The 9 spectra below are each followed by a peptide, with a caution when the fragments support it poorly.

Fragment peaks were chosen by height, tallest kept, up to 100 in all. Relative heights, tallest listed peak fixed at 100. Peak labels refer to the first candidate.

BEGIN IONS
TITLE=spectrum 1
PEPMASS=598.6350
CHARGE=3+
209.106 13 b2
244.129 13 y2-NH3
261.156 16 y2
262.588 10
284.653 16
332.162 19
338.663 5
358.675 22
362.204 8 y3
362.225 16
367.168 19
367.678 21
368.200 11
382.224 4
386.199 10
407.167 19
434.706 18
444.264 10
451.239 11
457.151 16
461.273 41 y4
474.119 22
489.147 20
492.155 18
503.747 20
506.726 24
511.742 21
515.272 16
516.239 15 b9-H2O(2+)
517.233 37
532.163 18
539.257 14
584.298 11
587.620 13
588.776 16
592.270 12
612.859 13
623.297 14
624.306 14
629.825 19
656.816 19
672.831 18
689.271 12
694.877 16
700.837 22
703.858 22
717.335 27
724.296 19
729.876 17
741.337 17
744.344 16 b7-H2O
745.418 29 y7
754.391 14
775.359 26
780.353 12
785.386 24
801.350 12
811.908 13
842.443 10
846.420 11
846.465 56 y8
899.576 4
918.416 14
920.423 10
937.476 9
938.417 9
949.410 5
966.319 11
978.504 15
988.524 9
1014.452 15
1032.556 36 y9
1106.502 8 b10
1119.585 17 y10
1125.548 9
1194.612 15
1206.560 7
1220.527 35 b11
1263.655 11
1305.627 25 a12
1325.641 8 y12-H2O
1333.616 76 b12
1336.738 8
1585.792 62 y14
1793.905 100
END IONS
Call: AHEISHSWTGNLVTNK
Confidence: 99%
Matched intensity: 30% | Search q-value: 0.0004 | Protein: Leukotriene A-4 hydrolase (Lta4h, P24527) | Protein positions: 295-310 | Neutral mass: 1792.883 Da

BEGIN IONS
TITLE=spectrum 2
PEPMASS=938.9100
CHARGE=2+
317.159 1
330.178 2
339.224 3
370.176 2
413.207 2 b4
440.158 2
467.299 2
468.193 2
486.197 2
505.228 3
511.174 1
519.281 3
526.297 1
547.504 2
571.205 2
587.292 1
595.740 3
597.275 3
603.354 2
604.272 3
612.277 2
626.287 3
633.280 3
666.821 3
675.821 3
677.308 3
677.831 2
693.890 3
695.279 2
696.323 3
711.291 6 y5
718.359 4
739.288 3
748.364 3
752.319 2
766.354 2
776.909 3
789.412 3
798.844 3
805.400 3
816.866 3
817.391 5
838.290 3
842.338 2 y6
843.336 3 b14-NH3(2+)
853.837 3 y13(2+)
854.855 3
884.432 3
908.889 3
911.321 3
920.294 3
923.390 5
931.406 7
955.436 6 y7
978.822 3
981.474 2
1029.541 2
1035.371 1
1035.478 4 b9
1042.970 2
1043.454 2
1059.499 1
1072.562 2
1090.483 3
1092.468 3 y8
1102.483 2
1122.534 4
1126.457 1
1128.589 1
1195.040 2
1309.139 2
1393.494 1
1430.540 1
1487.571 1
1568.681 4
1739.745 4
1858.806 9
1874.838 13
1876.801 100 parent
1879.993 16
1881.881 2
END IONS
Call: AVNQENEHLMEDYER
Confidence: 55%
Other candidates: another sequence or form 45%
Neutral mass: 1875.805 Da

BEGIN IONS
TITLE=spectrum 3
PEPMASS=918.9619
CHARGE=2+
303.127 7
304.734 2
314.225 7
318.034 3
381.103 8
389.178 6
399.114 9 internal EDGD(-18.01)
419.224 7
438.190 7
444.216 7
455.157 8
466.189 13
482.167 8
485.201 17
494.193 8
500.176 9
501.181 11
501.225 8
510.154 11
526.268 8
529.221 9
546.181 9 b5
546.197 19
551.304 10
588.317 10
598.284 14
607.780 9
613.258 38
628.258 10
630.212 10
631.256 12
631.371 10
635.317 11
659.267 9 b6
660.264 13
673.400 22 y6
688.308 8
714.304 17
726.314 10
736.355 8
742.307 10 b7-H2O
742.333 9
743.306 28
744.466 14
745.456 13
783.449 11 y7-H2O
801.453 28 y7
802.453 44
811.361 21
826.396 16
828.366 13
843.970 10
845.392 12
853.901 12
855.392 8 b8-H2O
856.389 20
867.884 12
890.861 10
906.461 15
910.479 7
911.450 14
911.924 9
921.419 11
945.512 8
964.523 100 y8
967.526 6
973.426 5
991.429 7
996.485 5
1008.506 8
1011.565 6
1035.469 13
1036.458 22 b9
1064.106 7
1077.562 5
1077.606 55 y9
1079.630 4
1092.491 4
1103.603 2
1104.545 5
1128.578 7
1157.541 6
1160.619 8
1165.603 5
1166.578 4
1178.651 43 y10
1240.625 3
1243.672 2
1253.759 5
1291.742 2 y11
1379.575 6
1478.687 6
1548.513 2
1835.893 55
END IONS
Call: FEDGD(-18.01)LTLYQSNAILR
Confidence: 15%
Other candidates: FED(-18.01)GDLTLYQSNAILR 15%; FE(-18.01)DGDLTLYQSNAILR 10%; another sequence or form 60%
Localization is not certain.
Neutral mass: 1835.909 Da

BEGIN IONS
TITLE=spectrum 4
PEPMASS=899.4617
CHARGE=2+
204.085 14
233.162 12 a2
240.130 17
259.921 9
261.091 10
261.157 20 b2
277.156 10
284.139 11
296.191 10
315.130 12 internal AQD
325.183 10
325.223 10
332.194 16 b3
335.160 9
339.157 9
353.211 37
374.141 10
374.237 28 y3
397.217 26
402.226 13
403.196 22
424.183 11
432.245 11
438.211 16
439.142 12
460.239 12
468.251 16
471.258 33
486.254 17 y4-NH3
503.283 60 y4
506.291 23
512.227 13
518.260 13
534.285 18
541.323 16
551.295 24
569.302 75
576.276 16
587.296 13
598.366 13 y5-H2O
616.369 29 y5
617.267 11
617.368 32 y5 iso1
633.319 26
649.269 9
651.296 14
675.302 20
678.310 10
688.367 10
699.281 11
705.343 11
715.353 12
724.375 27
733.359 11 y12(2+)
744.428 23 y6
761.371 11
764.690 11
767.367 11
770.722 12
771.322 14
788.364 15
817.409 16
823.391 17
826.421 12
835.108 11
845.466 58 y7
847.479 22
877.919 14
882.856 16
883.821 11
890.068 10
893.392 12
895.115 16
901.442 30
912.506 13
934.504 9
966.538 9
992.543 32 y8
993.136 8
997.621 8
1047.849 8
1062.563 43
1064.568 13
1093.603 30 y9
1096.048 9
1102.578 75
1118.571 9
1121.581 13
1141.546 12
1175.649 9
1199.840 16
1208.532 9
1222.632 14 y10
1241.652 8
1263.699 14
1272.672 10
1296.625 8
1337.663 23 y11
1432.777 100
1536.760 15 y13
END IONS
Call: FLAQDETFTQLENLK picked at isotope +1
Confidence: 99%
Matched intensity: 24% | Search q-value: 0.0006 | Protein: Outer dynein arm-docking complex subunit 3 (ODAD3, Q8BSN3) | Protein positions: 374-388 | Neutral mass: 1796.909 Da (M+1 peak)

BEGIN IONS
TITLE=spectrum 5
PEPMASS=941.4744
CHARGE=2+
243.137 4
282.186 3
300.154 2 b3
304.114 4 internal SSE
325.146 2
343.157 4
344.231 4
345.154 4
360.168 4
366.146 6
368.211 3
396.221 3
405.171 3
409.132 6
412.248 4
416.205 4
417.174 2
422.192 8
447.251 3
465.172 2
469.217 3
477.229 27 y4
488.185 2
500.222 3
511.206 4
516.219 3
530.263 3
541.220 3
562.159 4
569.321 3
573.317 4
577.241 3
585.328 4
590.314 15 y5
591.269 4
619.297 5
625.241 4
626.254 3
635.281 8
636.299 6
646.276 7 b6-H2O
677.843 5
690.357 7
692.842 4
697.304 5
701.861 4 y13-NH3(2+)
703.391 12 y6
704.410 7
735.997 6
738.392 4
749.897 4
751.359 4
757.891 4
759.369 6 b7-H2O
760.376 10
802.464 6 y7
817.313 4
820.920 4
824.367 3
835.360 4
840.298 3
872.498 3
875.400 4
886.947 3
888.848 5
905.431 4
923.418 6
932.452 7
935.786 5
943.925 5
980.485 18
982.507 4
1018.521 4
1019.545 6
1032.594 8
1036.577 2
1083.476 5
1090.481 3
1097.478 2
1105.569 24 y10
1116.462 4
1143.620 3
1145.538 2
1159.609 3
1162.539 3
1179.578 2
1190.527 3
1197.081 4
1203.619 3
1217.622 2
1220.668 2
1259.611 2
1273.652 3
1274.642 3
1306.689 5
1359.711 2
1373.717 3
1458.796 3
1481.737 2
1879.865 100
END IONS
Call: IDAYNSLSSEVILENSK
Confidence: 90%
Matched intensity: 19% | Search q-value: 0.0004 | Protein: Integrin beta-1 (Itgb1, P09055) | Protein positions: 372-388 | Neutral mass: 1880.934 Da

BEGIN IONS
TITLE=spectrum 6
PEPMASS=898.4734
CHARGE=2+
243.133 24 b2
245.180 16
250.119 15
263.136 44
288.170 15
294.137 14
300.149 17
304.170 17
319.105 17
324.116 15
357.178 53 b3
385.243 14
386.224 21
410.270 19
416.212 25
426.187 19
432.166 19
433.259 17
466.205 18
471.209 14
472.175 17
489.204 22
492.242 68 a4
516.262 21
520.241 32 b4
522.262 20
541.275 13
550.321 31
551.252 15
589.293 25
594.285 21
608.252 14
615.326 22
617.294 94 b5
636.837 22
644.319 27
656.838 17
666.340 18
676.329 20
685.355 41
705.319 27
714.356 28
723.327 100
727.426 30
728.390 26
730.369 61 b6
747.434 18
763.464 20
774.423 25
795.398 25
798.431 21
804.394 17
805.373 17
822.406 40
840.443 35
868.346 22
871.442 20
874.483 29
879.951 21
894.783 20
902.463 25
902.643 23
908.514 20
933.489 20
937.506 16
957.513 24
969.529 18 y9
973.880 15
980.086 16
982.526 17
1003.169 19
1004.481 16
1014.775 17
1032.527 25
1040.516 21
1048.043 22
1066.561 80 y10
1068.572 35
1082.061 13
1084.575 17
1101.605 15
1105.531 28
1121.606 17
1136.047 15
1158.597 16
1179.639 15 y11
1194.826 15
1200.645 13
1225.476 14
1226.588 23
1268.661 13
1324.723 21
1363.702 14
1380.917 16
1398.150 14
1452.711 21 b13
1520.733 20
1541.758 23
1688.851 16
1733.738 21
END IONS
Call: LENYPIPELGPNDVLL
Confidence: 65%
Other candidates: another sequence or form 35%
Neutral mass: 1794.932 Da

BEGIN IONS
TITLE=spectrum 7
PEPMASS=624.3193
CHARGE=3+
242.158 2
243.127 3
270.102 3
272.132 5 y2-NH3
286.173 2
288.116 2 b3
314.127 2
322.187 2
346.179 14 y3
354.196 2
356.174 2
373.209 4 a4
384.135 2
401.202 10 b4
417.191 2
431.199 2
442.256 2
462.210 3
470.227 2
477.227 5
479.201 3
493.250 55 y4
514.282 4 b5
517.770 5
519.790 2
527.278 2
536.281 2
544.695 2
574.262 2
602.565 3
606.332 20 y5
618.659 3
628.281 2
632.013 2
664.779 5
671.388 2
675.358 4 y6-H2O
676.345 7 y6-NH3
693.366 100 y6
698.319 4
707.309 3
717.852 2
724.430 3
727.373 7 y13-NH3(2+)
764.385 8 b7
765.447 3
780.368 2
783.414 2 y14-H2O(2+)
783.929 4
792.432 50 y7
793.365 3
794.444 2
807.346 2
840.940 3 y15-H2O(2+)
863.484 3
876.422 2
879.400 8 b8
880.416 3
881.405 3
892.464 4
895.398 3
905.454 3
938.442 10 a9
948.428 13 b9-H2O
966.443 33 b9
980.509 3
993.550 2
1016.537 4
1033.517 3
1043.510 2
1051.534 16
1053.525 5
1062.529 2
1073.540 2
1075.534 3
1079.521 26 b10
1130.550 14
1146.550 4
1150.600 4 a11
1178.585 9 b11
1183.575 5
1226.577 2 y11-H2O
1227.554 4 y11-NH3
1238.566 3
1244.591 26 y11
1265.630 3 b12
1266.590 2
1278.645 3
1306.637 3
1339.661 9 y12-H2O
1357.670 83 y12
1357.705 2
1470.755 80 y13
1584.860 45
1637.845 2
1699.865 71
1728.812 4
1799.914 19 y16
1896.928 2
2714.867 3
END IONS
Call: ATDLLLDDSLVSLFGNR, carrying a sodium ion in place of a proton (+21.982 Da) at an undetermined site
Confidence: 90%
Protein: Peroxiredoxin-5, mitochondrial (Prdx5, P99029) | Protein positions: 156-172 | Neutral mass: 1869.936 Da

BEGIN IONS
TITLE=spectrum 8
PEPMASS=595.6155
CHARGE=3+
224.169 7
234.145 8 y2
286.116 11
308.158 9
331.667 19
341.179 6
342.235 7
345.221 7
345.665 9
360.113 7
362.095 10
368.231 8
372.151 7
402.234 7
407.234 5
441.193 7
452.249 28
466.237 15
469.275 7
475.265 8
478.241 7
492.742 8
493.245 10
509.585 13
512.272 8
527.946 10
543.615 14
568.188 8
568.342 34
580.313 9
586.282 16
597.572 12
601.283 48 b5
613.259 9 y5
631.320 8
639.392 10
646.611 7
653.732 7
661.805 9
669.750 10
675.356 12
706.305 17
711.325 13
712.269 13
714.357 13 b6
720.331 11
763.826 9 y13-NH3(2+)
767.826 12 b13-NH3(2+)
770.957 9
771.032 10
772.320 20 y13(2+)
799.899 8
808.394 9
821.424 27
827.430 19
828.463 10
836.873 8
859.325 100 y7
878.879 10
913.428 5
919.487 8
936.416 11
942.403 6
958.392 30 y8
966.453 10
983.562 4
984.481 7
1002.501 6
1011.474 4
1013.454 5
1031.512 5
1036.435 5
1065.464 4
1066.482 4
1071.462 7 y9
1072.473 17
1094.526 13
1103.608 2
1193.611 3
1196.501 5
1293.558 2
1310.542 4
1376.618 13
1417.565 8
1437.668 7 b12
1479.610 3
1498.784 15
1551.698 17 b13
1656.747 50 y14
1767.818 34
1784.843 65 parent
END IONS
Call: KLEDDILVMDDQNSK + a sodium ion in place of a proton (+21.982 Da) (site open)
Confidence: 90%
Protein: Myosin-11 (Myh11, O08638) | Protein positions: 982-996 | Neutral mass: 1783.825 Da

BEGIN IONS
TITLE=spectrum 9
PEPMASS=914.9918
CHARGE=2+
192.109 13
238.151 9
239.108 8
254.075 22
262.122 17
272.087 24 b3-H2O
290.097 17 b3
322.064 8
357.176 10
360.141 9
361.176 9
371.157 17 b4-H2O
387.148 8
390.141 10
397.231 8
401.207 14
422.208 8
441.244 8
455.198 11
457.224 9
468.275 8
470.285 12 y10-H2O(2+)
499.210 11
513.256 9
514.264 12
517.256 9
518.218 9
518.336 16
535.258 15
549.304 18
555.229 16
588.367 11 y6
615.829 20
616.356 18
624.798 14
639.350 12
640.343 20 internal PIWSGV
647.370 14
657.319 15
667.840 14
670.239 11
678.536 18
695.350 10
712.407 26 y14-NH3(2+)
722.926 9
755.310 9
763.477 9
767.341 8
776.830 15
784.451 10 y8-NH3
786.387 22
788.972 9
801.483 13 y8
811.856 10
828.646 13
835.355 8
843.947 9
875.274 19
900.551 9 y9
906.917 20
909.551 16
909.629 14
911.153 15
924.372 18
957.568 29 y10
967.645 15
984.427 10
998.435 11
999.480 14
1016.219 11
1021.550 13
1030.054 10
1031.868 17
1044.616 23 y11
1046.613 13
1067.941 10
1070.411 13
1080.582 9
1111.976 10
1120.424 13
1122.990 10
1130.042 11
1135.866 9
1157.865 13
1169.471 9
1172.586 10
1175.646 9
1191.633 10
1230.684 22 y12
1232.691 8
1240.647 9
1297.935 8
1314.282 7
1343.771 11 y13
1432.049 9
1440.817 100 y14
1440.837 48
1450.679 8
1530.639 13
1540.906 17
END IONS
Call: DSSVPIWSGVNVAGVTLK
Confidence: 99%
Matched intensity: 25% | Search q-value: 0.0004 | Protein: L-lactate dehydrogenase C chain (Ldhc, P00342) | Protein positions: 195-212 | Neutral mass: 1827.969 Da

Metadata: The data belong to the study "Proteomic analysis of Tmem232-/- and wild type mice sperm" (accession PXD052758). Sample origin: Mus musculus. Digested with trypsin. The mass spectrometer was timsTOF Pro. Peaks come from MaxQuant's processed lists, in which most multiply charged fragments are given as 1+.